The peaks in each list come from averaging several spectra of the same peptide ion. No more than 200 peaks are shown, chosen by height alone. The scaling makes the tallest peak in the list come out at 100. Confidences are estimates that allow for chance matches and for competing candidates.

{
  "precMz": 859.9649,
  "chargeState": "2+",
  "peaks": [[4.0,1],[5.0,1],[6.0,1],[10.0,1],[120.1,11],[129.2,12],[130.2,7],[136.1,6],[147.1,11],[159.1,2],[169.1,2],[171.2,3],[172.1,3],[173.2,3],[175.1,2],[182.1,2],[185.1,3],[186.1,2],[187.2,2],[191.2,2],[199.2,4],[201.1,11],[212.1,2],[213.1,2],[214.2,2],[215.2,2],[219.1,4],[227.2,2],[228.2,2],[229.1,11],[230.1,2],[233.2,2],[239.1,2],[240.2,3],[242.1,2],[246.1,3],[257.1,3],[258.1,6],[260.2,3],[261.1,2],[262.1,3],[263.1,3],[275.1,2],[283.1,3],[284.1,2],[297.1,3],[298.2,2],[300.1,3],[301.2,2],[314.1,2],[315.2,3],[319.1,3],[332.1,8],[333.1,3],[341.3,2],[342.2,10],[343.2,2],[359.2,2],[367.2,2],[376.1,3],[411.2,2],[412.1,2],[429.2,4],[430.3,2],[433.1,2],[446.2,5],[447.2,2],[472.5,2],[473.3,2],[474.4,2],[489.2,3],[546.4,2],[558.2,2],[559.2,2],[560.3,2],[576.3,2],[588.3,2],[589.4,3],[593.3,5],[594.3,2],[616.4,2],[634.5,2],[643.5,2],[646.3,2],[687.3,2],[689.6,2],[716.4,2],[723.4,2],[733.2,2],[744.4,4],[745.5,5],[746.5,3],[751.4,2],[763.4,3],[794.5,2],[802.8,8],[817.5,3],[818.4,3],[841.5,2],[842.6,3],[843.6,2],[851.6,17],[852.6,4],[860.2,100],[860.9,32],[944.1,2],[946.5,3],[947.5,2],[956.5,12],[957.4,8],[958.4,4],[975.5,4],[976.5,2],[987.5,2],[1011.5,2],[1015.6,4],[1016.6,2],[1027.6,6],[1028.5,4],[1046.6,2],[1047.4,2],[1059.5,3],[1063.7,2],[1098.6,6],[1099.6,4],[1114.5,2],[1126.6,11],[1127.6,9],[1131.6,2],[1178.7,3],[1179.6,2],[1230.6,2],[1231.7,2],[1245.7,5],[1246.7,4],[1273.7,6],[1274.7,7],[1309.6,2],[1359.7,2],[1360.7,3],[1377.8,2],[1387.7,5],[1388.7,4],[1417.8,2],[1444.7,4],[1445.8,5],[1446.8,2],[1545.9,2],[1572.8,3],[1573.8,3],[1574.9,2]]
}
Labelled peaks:
129.2 y1-H2O or y2-H2O++
956.5 b8
1126.6 b10
229.1 b2
120.1 immonium F
201.1 a2
147.1 y1
342.2 b3
1127.6 b10 M+1
332.1 y3
802.8 y14++
1273.7 b11
1027.6 b9
593.3 y5
446.2 y4
1445.8 b13 M+1
1387.7 b12
744.4 b6
1388.7 b12 M+1
1444.7 b13
1028.5 b9 M+1
429.2 y4-NH3
975.5 y9
763.4 y7
1573.8 b14 M+1
1360.7 y12-NH3
315.2 y3-NH3
1572.8 b14
489.2 b4
1131.6 y10
576.3 y5-NH3
275.1 y2
588.3 b5
689.6 y12++
594.3 y5 M+1
976.5 y9 M+1
841.5 b7
716.4 a6
1114.5 y10-NH3
1230.6 y11
1377.8 y12
1231.7 y11 M+1
Ranking:
* DLLFVRPDAVFNGQK: 0.99
Chemical formula: C79H123N21O22; Backbone bonds with an ion: 14 of 14; Order taken from the database: none

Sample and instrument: Sample species: Zea mays. Spectra were acquired by HCD fragmentation. Fragment m/z values are accurate only to about 0.5.